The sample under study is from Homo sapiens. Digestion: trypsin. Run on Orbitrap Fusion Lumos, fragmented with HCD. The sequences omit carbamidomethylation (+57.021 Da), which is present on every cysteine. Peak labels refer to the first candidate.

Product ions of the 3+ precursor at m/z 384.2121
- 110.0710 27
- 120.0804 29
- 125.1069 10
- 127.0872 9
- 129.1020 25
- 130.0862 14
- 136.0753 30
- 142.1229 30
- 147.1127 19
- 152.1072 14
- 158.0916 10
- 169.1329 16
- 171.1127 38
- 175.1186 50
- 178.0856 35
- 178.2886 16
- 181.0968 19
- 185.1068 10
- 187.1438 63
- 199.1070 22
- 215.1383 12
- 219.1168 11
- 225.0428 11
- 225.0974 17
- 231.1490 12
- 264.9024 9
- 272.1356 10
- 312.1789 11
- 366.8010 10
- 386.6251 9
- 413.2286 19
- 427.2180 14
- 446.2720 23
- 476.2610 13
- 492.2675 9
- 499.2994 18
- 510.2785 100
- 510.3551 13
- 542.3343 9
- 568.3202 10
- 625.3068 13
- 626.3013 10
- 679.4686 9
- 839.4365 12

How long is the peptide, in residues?
Its length is 10 residues.

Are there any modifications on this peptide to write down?
No, none to report.

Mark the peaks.
175.12 y(1) +R
312.18 y(2) +H
413.23 y(3) +T
510.28 y(4) +P
625.31 y(5) +D
215.14 b(2) +LT
839.44 b(8)
158.09 y(1)-NH3
492.27 y(4)-H2O
187.14 a(2)
427.22 PTLD internal
110.07 immonium H

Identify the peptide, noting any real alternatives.
LTPTLDPTHR
Confidence in the match: 99%
Alternative assignments: none in contention